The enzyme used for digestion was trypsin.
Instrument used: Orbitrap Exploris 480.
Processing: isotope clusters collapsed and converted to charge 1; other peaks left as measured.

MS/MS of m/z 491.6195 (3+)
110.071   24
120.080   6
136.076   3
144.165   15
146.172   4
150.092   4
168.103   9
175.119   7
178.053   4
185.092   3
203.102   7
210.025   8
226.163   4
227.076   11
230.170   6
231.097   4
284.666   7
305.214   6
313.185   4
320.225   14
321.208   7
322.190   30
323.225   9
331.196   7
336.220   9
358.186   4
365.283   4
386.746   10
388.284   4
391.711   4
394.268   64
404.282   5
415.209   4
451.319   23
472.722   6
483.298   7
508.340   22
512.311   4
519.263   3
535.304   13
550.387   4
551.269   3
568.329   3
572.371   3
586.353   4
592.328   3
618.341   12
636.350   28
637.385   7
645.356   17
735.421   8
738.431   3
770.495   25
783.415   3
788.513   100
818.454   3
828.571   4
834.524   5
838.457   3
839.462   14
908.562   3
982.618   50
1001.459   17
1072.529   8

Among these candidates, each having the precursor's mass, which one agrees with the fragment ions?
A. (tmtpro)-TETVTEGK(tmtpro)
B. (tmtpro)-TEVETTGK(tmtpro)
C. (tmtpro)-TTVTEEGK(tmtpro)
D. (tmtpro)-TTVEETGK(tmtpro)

A, that is, (tmtpro)-TETVTEGK(tmtpro). Per candidate, the matched b and y ions number 8 for A, 4 for B, 4 for C and 5 for D.

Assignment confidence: 99%
Explained peaks:
b3: 636.35
y1: 451.32
y2: 508.34
b2: 535.30
b3-H2O: 618.34
b4: 735.42
y3: 637.39
cleaved tag: 305.21
y1^2+: 226.16
b5-H2O: 818.45
y4: 738.43